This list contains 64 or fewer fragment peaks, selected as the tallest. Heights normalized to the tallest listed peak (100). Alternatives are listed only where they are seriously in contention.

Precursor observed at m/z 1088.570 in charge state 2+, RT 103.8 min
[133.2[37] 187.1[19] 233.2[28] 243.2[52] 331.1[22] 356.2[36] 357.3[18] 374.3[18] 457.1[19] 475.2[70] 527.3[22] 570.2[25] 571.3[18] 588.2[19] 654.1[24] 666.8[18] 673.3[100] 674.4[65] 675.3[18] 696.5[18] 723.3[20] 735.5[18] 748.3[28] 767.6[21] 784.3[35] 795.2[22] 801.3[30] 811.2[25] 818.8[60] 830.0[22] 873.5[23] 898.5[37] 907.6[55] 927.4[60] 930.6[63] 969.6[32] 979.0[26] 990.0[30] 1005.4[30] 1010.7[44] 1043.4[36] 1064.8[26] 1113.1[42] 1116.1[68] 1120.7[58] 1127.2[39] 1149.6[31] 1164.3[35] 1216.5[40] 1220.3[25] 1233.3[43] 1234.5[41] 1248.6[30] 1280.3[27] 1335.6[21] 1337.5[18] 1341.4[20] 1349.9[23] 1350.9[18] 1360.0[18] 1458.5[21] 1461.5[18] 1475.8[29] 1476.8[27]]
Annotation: 673.3: y6, 475.2: y4 or b4, 1120.7: y10, 1233.3: y11, 356.2: y3-H2O, 1005.4: y9, 801.3: y7, 1475.8: y13, 233.2: b2, 1476.8: y13 13C, 570.2: b5-H2O, 795.2: y14++, 588.2: b5, 457.1: b4-H2O or y4-H2O, 374.3: y3
Peptide call: TMLELLNQLDGFQPTTQVK, 0.99
Modified residues: none
Formula: C96H158N24O31S
Explained intensity: 27%
Precursor neutral mass: 2175.125 Da
Residues whose order the peaks leave open: T1-M2, L3-L5, N7-Q8, G11-F12, P14-T16, Q17-K19

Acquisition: Source organism: Xenopus laevis. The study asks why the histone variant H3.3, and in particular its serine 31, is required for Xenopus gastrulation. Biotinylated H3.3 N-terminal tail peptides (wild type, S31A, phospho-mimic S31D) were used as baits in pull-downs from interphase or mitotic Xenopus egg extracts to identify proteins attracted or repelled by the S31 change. Conditions of this sample: material: egg extract; extract: biotinylated H3.3 N-terminal tail peptide pull-down, streptavidin beads. The digesting enzyme was trypsin. Setup: Orbitrap Fusion, HCD. Expect fragment mass errors of up to 0.5 m/z.